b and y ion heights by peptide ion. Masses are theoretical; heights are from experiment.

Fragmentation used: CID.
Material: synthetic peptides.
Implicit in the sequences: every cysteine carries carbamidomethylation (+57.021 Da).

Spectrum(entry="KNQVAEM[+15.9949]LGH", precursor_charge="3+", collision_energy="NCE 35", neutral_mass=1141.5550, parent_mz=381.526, peak_mz=[156.077,213.098,235.640,237.112,243.145,271.158,301.634,326.182,335.680,337.152,371.204,386.687,409.197,450.716,465.739,470.272,473.218,494.250,507.737,541.309,602.260,670.352,673.297], height=[18.2,39.4,42.4,21.2,6.1,100.0,45.5,45.5,33.3,60.6,33.3,6.1,54.5,12.1,18.2,100.0,72.7,6.1,12.1,42.4,97.0,9.1,24.2], label=["y1","y2","b4 2+","y4 2+","b2","b5 2+","y5 2+","y3","b6 2+","y6 2+","b3","y7 2+","b7 2+","y8 2+","b8 2+","b4","y4","b9 2+","y9 2+","b5","y5","b6","y6"])

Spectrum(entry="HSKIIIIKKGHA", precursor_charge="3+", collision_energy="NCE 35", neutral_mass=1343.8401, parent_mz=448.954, peak_mz=[225.098,227.114,270.666,284.135,290.184,327.208,346.726,353.193,383.750,403.268,412.230,440.292,466.277,467.316,496.834,531.363,540.325,559.874,560.882,579.361,604.398,628.404,653.409,692.445,766.493,805.529,879.577], height=[35.3,47.1,11.8,17.6,23.5,52.9,35.3,5.9,58.8,29.4,64.7,100.0,17.6,23.5,23.5,17.6,100.0,23.5,82.3,47.1,82.3,41.2,94.1,29.4,29.4,17.6,11.8], label=["b2","y2","y5 2+","y3","b5 2+","y6 2+","b6 2+","b3","y7 2+","b7 2+","y4","y8 2+","b4","b8 2+","y9 2+","b9 2+","y5","b10 2+","y10 2+","b5","y11 2+","b11 2+","y6","b6","y7","b7","y8"])

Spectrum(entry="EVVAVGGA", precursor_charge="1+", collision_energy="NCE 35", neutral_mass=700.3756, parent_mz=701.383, peak_mz=[229.118,303.166,328.187,374.203,399.224,473.272,498.292,555.314,612.335], height=[3.0,5.0,7.0,16.0,48.0,12.0,100.0,48.0,32.0], label=["b2","y4","b3","y5","b4","y6","b5","b6","b7"])

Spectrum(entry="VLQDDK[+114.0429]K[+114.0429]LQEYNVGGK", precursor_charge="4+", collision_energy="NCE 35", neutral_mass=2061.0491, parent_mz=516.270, peak_mz=[180.616,204.134,213.160,237.637,261.156,319.169,341.218,360.224,383.690,390.216,407.209,417.223,432.902,447.719,456.245,474.267,475.916,497.935,504.261,528.278,530.270,536.278,568.285,571.272,574.620,584.820,601.307,617.306,620.315,625.330,637.330,639.322,655.001,713.370,746.399,766.373,794.902,813.410,851.923,861.426,894.432], height=[1.0,2.0,20.0,2.0,33.0,5.0,6.0,23.0,3.0,3.0,5.0,2.0,9.0,4.0,11.0,49.0,15.0,31.0,22.0,4.0,12.0,13.0,13.0,10.0,18.0,10.0,29.0,100.0,4.0,12.0,23.0,4.0,28.0,19.0,7.0,17.0,9.0,2.0,21.0,2.0,4.0], label=["y4 2+","y2","b2","y5 2+","y3","y6 2+","b3","y4","y7 2+","b8 3+","b6 2+","y10 3+","b9 3+","y8 2+","b4","y5","b10 3+","y11 3+","y9 2+","b7 2+","b11 3+","y12 3+","b12 3+","b5","y13 3+","b8 2+","b13 3+","y14 3+","b14 3+","y10 2+","y6","b15 3+","y15 3+","b10 2+","y11 2+","y7","b11 2+","b6","b12 2+","y13 2+","y8"])

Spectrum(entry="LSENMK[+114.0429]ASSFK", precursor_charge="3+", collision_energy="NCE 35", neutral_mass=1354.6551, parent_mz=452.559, peak_mz=[147.113,201.123,234.626,270.145,294.181,330.166,381.213,391.214,409.197,444.209,444.716,456.734,468.245,488.232,513.755,531.748,539.282,575.249,578.277,605.282,621.793,781.420], height=[2.0,14.0,1.0,1.0,5.0,2.0,12.0,44.0,13.0,7.0,3.0,2.0,39.0,3.0,18.0,2.0,95.0,20.0,41.0,1.0,100.0,4.0], label=["y1","b2","y4 2+","y5 2+","y2","b3","y3","y6 2+","b6 2+","b4","b7 2+","y7 2+","y4","b8 2+","y8 2+","b9 2+","y5","b5","y9 2+","b10 2+","y10 2+","y6"])

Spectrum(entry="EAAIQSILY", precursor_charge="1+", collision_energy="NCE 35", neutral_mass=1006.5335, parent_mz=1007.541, peak_mz=[385.208,408.249,495.281,513.267,600.299,623.340,713.383,736.424,807.461,826.467], height=[5.7,2.3,23.0,16.1,14.9,11.5,85.1,5.7,3.4,100.0], label=["b4","y3","y4","b5","b6","y5","b7","y6","y7","b8"])

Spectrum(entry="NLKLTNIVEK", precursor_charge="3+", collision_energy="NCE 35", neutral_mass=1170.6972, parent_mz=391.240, peak_mz=[147.113,178.618,188.116,228.134,235.160,244.658,276.155,285.684,301.679,342.706,352.203,356.229,375.224,399.248,408.745,448.782,469.313,472.792,488.308,513.303,529.334,570.361,602.351,684.404,703.398,797.488], height=[3.0,2.0,3.0,2.0,2.0,8.0,18.0,5.0,5.0,8.0,2.0,8.0,100.0,15.0,9.0,5.0,3.0,10.0,17.0,3.0,9.0,5.0,6.0,29.0,1.0,3.0], label=["y1","b3 2+","y3 2+","b2","b4 2+","y4 2+","y2","b5 2+","y5 2+","b6 2+","y6 2+","b3","y3","b7 2+","y7 2+","b8 2+","b4","y8 2+","y4","b9 2+","y9 2+","b5","y5","b6","y6","b7"])

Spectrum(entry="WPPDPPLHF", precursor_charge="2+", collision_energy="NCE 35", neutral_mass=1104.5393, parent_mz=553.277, peak_mz=[166.086,257.145,284.139,303.145,305.671,381.192,411.711,460.237,470.737,496.219,513.282,593.272,610.335,725.362,803.409,822.414,919.467,940.468], height=[5.0,2.0,26.0,4.0,1.0,2.0,22.0,49.0,37.0,59.0,5.0,2.0,100.0,4.0,4.0,76.0,3.0,7.0], label=["y1","y4 2+","b2","y2","y5 2+","b3","y7 2+","y8 2+","b8 2+","b4","y4","b5","y5","y6","b7","y7","y8","b8"])

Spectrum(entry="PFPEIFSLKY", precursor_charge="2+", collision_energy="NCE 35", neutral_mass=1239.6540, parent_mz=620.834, peak_mz=[245.128,310.176,329.184,471.224,498.774,510.292,572.308,584.308,657.361,731.376,770.445,899.487,931.492,996.540,1059.587,1143.609], height=[19.0,3.0,4.0,2.0,27.0,4.0,5.0,5.0,4.0,11.0,3.0,2.0,7.0,100.0,4.0,1.0], label=["b2","y2","y5 2+","b4","y8 2+","y4","y9 2+","b5","y5","b6","y6","y7","b8","y8","b9","y9"])

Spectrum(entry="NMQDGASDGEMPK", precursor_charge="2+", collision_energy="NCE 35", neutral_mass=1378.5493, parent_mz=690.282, peak_mz=[244.166,246.091,338.652,374.149,375.206,446.197,489.176,504.249,546.198,561.270,567.740,617.235,633.260,676.297,704.267,763.329,819.294,834.366,876.315,891.388,1005.358,1006.415,1134.473,1136.398,1233.451], height=[33.0,13.0,1.0,23.0,34.0,4.0,28.0,5.0,5.0,23.0,59.0,28.0,28.0,24.0,4.0,82.0,10.0,18.0,4.0,67.0,19.0,100.0,64.0,41.0,2.0], label=["y2","b2","y6 2+","b3","y3","y9 2+","b4","y4","b5","y5","y11 2+","b6","y12 2+","y6","b7","y7","b8","y8","b9","y9","b10","y10","y11","b11","b12"])

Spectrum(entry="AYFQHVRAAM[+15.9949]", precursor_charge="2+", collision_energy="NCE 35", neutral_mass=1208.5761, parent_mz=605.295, peak_mz=[235.108,237.090,308.127,350.682,373.685,382.176,414.711,451.735,464.229,487.254,488.245,510.235,522.772,563.297,569.777,647.294,700.356,746.362,828.414,902.463,973.500,975.483,1044.537], height=[13.0,4.0,5.0,9.0,4.0,13.0,4.0,10.0,68.0,35.0,78.0,9.0,100.0,59.0,24.0,28.0,89.0,51.0,26.0,16.0,12.0,18.0,21.0], label=["b2","y2","y3","y6 2+","b6 2+","b3","y7 2+","b7 2+","y4","b8 2+","y8 2+","b4","b9 2+","y5","y9 2+","b5","y6","b6","y7","b7","b8","y8","b9"])

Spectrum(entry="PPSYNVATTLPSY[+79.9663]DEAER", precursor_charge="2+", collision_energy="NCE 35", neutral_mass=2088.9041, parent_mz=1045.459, peak_mz=[304.162,375.199,445.208,504.241,559.251,580.237,619.268,630.761,658.320,681.285,716.803,729.357,766.337,823.359,830.404,862.298,904.891,931.452,948.407,949.330,996.933,1046.383,1141.589,1159.467,1228.621,1260.514,1361.562,1432.599,1471.651,1531.668,1586.677,1645.711,1715.720,1786.757,1808.774,1895.806,1915.800], height=[4.0,20.0,16.0,40.0,30.0,3.0,13.0,23.0,61.0,2.0,3.0,41.0,12.0,9.0,19.0,13.0,8.0,34.0,39.0,60.0,94.0,2.0,24.0,100.0,3.0,56.0,75.0,68.0,1.0,20.0,27.0,18.0,3.0,4.0,6.0,2.0,14.0], label=["y2","y3","b4","y4","b5","y9 2+","y5","y10 2+","b6","y11 2+","y12 2+","b7","y13 2+","y14 2+","b8","y6","y15 2+","b9","y16 2+","y7","y17 2+","y8","b11","y9","b12","y10","y11","y12","b13","y13","b14","y14","b15","b16","y15","y16","b17"])

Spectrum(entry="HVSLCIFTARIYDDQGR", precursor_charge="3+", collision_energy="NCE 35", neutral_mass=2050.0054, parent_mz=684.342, peak_mz=[237.135,360.199,475.226,593.313,597.281,649.856,671.331,727.873,788.901,807.888,846.414,864.430,866.400,907.946,957.481,958.482,1341.655], height=[9.0,11.0,12.0,1.0,2.0,1.0,1.0,2.0,13.0,4.0,14.0,6.0,2.0,100.0,22.0,7.0,3.0], label=["b2","y3","y4","b10 2+","b5","b11 2+","y11 2+","y12 2+","b13 2+","y13 2+","b14 2+","y14 2+","y7","y15 2+","y16 2+","b8","y11"])